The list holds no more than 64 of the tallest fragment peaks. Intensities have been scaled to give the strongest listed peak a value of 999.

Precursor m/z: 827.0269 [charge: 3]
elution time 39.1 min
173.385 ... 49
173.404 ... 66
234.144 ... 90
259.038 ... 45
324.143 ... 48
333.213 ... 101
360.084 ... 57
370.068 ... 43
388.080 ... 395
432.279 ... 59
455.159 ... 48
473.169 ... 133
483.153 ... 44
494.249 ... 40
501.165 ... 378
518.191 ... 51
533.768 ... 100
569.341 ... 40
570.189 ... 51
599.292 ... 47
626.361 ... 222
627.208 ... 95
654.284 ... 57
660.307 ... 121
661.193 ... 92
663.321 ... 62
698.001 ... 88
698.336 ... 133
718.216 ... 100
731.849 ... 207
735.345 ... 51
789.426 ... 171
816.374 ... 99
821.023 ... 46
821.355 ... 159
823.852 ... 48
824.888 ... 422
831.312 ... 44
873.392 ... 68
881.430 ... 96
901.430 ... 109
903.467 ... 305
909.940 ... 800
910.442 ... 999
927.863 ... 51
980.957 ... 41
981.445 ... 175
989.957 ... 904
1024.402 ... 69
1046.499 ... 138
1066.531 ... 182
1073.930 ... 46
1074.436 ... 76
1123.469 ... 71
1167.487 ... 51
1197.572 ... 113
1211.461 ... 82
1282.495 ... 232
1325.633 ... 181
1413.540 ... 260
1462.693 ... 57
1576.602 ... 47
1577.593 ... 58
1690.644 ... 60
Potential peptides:
1) C(+39.99)DELC(+57.02)GIWHGAMYNYGHVVSK (confidence 75%)
Neutral mass: 2478.059 Da
Marked peaks:
173.385 ... 49 (none)
173.404 ... 66 (none)
234.144 ... 90 (y_2)
259.038 ... 45 (b_2)
324.143 ... 48 (WH internal)
333.213 ... 101 (y_3)
360.084 ... 57 (a_3)
370.068 ... 43 (b_3-H2O)
388.080 ... 395 (b_3)
432.279 ... 59 (y_4)
455.159 ... 48 (none)
473.169 ... 133 (a_4)
483.153 ... 44 (b_4-H2O)
494.249 ... 40 (GIWH internal)
501.165 ... 378 (b_4)
518.191 ... 51 (DELC(+57.02) internal)
533.768 ... 100 (y_9++)
569.341 ... 40 (y_5)
570.189 ... 51 (none)
599.292 ... 47 (y_10++)
626.361 ... 222 (y_6)
627.208 ... 95 (none)
654.284 ... 57 (none)
660.307 ... 121 (none)
661.193 ... 92 (b_5)
663.321 ... 62 (y_12++)
698.001 ... 88 (y_18+++)
698.336 ... 133 (y_18+++ iso1)
718.216 ... 100 (b_6)
731.849 ... 207 (y_13++)
735.345 ... 51 (none)
789.426 ... 171 (y_7)
816.374 ... 99 (y_14-NH3++)
821.023 ... 46 (parent-H2O+++)
821.355 ... 159 (parent-NH3+++)
823.852 ... 48 (none)
824.888 ... 422 (y_14++)
831.312 ... 44 (none)
873.392 ... 68 (none)
881.430 ... 96 (y_15++)
901.430 ... 109 (y_16-NH3++)
903.467 ... 305 (y_8)
909.940 ... 800 (y_16++)
910.442 ... 999 (y_16++ iso1)
927.863 ... 51 (none)
980.957 ... 41 (y_17-H2O++)
981.445 ... 175 (y_17-NH3++)
989.957 ... 904 (y_17++)
1024.402 ... 69 (b_17++)
1046.499 ... 138 (y_18++)
1066.531 ... 182 (y_9)
1073.930 ... 46 (b_18++)
1074.436 ... 76 (b_18++ iso1)
1123.469 ... 71 (b_19++)
1167.487 ... 51 (none)
1197.572 ... 113 (y_10)
1211.461 ... 82 (b_10)
1282.495 ... 232 (b_11)
1325.633 ... 181 (y_12)
1413.540 ... 260 (b_12)
1462.693 ... 57 (y_13)
1576.602 ... 47 (b_13)
1577.593 ... 58 (b_13 iso1)
1690.644 ... 60 (b_14)

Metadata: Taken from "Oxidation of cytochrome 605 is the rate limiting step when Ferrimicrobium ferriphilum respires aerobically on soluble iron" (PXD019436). Sample species: Ferrimicrobium acidiphilum DSM 19497. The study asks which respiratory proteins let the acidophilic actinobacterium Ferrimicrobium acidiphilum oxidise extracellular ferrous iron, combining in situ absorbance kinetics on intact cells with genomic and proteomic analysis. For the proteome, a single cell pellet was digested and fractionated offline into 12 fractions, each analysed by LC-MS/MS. Sample details: run type: fraction series; strain: DSM 19497; material: cells; fraction: basic reverse phase fraction 06. Protein cleavage by trypsin. Run on Orbitrap Fusion, fragmented with HCD.